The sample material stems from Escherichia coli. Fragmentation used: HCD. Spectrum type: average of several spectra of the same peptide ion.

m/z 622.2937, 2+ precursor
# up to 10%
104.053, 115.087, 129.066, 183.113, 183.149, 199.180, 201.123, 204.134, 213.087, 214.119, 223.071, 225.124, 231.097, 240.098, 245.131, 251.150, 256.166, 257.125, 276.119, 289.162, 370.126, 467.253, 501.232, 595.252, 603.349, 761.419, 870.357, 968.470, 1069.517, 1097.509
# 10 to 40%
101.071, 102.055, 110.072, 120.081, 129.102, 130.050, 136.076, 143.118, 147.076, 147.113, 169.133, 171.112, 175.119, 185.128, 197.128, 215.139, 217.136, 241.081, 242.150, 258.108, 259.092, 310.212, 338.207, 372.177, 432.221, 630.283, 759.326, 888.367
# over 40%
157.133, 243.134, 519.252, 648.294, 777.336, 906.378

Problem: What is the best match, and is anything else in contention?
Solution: Q[Gln->pyro-Glu]LLEEESREQ
Match probability: 99%
Alternatives: none found

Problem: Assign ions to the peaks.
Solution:
101.071,imm. Q
102.055,imm. E
129.066,y1-H2O
130.050,y1-NH3
147.076,y1
197.128,a2
215.139,int. LE-CO
225.124,b2
243.134,int. LE
258.108,y2-H2O
259.092,y2-NH3
276.119,y2
310.212,a3
338.207,b3
372.177,int. LEE
432.221,y3
467.253,b4
519.252,y4
630.283,y5-H2O
648.294,y5
759.326,y6-H2O
777.336,y6
888.367,y7-H2O
906.378,y7
968.470,b8
1069.517,a9
1097.509,b9

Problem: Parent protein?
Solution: Inner membrane protein YqjE (yqjE, P64585), residues 125 to 134.

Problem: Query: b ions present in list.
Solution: b2, b3, b4, b8 and b9.